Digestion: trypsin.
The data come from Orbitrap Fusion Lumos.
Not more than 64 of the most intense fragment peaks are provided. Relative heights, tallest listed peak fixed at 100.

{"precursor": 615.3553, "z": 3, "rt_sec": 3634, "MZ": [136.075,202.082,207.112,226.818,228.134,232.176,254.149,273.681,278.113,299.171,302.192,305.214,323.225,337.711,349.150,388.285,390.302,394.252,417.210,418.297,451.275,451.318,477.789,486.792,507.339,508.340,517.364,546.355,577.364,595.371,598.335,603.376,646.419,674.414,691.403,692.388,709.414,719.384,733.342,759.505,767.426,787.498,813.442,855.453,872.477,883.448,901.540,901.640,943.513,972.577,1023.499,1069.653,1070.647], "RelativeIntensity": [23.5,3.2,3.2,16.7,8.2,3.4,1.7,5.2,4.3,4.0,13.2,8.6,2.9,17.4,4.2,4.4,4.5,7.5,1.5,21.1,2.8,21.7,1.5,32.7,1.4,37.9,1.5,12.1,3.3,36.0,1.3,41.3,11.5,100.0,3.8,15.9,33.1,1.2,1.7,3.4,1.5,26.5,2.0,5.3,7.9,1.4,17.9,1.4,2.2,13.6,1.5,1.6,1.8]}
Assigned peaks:
136.075: imm(Y)
202.082: internal NS
228.134: internal IN
278.113: internal YN
299.171: internal AIN
305.214: cleaved tag
349.150: internal NAY
390.302: a1+
418.297: b1+
451.318: y1+
508.340: y2+
546.355: b2+
577.364: y3-H2O+
595.371: y3+
603.376: b3+
646.419: a4+
674.414: b4+
691.403: y4-H2O+
692.388: y4-NH3+
709.414: y4+
759.505: a5+
787.498: b5+
855.453: y5-NH3+
872.477: y5+
901.540: b6+
943.513: y6+
972.577: b7+
Leading candidate: (+304.21)-IQGAINAYNSGK(+304.21), 0.50; else (+304.21)-IQGALNAYNSGK(+304.21), 0.50
I/L variants: identical fragment masses.
Observed mass: 1843.044 Da